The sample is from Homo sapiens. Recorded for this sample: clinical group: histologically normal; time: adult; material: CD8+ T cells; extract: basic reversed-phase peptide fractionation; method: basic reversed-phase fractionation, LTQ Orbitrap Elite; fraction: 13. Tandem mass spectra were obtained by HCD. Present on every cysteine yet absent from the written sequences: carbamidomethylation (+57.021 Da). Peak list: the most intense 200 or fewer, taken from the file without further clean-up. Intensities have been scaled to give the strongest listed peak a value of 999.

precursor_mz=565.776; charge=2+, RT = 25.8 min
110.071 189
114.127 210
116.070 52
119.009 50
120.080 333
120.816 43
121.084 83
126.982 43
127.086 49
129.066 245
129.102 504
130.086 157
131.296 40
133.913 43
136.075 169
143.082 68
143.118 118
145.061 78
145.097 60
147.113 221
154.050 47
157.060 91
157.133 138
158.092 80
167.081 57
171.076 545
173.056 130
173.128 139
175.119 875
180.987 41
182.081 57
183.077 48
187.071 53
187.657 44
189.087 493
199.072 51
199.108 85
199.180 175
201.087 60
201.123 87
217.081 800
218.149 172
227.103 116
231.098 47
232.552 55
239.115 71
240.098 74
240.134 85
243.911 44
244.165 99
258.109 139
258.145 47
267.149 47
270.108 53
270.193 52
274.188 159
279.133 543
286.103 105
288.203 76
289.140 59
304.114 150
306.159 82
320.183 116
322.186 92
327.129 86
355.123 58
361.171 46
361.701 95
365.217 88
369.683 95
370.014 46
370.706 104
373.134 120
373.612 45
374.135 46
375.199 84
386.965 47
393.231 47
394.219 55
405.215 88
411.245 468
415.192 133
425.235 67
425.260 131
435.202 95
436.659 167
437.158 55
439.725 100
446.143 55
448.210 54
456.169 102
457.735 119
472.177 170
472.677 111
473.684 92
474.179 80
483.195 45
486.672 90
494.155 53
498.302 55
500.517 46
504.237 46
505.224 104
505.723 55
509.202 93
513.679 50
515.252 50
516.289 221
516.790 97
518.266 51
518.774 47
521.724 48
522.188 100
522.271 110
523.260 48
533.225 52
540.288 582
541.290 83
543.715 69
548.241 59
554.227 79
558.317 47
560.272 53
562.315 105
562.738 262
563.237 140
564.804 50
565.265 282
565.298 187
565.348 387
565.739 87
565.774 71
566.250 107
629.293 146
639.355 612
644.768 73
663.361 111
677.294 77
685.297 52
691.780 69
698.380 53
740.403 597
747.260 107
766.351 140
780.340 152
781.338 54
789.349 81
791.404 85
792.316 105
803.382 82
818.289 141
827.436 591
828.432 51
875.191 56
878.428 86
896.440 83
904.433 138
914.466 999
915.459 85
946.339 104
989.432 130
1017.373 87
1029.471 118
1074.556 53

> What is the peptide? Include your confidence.
1. TDSSTVEHVR (very high, 99%)

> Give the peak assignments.
immonium H 110.071, y1-NH3 158.092, internal TV-CO 173.128, y1 175.119, a2 189.087, b2-H2O 199.072, internal TV 201.123, b2 217.081, y2 274.188, b3-H2O 286.103, b3 304.114, y5++ 320.183, y6-H2O++ 361.701, y6++ 370.706, b4-H2O 373.134, b4-H2O isotope 374.135, y3-NH3 394.219, y7-H2O++ 405.215, y3 411.245, y8++ 457.735, b5-H2O 474.179, y9++ 515.252, y4-NH3 523.260, y4 540.288, y4 isotope 541.290, prec++ 565.774, y5 639.355, y6 740.403, y7 827.436, y7 isotope 828.432, y8 914.466

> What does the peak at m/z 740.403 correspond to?
The peak at m/z 740.403 comes from y6, that is, the last 6 residues (TVEHVR), charge 1+.

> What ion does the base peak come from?
The signal at m/z 914.466 corresponds to y8, namely the last 8 residues (SSTVEHVR), charge 1+.

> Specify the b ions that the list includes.
b2 and b3.

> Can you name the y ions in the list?
y1, y2, y3, y4, y5, y6, y7, y8 and y9.